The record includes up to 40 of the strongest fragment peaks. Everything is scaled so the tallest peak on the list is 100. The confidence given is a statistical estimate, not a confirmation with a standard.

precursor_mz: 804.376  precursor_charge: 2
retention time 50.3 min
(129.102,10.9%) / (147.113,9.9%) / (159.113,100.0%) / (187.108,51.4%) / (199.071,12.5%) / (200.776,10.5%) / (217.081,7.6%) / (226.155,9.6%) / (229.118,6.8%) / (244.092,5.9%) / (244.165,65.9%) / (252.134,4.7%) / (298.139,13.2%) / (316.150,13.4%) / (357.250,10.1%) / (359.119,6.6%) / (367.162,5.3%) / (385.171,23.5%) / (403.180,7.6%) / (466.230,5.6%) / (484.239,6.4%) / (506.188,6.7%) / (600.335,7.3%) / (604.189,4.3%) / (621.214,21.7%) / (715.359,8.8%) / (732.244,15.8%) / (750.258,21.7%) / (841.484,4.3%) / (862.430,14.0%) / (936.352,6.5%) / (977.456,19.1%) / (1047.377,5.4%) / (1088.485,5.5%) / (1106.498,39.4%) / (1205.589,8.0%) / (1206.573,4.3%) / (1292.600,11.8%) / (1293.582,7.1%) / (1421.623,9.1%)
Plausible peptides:
1) SVESVEDFDNEIPK: near certain
Formula: C69H106N16O28; Monoisotopic mass: 1606.7362 Da; Explained intensity: 78%; Bond coverage: 11 of 13; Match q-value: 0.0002; Order not shown by the fragments: S1-V2, N10-E11
Ions assigned:
159.113  a2
244.165  y2
187.108  b2
1106.498  y9
385.171  b4-H2O
977.456  y8
862.430  y7
316.150  b3
298.139  b3-H2O
199.071  int ES-H2O
1292.600  y11
129.102  y1-H2O
357.250  y3
147.113  y1
226.155  y2-H2O
715.359  y6
403.180  b4
217.081  int ES
600.335  y5
229.118  int VE
506.188  int FDNE
359.119  int DNE
484.239  b5-H2O
244.092  int NE
1088.485  y9-H2O

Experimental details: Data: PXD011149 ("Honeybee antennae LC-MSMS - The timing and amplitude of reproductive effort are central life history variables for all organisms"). Sample species: Apis mellifera. Peptides were generated by digestion with trypsin. Measured on Q Exactive.